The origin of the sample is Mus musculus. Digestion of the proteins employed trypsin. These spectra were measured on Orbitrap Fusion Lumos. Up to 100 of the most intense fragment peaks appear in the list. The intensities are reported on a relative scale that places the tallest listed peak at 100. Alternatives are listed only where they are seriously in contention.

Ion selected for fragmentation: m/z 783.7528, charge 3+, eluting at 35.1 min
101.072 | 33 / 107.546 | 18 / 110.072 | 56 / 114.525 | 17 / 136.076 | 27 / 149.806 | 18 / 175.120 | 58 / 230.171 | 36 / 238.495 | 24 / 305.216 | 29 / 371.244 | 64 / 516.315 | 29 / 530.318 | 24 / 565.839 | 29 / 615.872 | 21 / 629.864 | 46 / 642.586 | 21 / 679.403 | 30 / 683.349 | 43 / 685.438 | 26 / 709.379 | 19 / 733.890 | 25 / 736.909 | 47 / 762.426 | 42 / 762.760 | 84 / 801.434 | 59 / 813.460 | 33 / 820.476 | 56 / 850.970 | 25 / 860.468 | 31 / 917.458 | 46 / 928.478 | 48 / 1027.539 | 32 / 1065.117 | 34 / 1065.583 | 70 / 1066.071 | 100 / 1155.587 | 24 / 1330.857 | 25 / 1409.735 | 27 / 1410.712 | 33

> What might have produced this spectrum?
#1 [TMTpro]-RLQQTQAQVDEVVDIM[Oxidation]R - 0.90

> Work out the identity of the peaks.
y1 (175.120); b6^2+ (530.318); b7^2+ (565.839); b8^2+ (629.864); b9^2+ (679.403); b10^2+ (736.909); b11^2+ (801.434); b12^2+ (850.970); y3-CH4SO (371.244); y8-CH4SO (928.478); b3-NH3 (685.438); p-CH4SO^3+ (762.426); imm. Q (101.072); intact tag (305.216); p-CH4SO^3+ 13C (762.760)

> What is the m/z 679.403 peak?
m/z 679.403 = b9^2+; the first 9 residues (RLQQTQAQV), charge 2+.

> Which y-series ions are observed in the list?
y1.